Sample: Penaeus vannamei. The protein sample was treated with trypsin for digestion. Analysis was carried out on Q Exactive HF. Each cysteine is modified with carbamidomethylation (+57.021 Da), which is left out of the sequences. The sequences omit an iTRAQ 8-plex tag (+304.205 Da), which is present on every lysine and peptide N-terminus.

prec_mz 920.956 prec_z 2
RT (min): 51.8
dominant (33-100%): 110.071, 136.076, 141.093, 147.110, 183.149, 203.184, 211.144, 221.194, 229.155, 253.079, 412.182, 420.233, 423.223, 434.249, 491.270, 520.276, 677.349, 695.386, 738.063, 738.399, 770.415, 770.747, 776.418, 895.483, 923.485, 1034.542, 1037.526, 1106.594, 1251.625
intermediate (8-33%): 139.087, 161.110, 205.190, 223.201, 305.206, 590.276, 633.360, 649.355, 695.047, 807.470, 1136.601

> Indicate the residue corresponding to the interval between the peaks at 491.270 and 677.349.
The gap amounts to 186.079; the matching residue is tryptophan (W) at residue mass 186.079.

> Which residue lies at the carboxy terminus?
It is alanine (A).

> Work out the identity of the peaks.
b1 (420.23), b2 (491.27), y7 (590.28), a3 (649.36), b3 (677.35), b4 (776.42), b5 (923.49), b7 (1037.53), b8 (1136.60), b9 (1251.63)

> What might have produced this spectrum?
* DAWVFGGVDPSSGTAA (99%)

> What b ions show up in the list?
b1, b2, b3, b4, b5, b7, b8 and b9.

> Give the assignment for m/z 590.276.
The peak at m/z 590.276 belongs to y7, i.e. the last 7 residues (PSSGTAA), charge 1+.

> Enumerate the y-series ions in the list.
y7.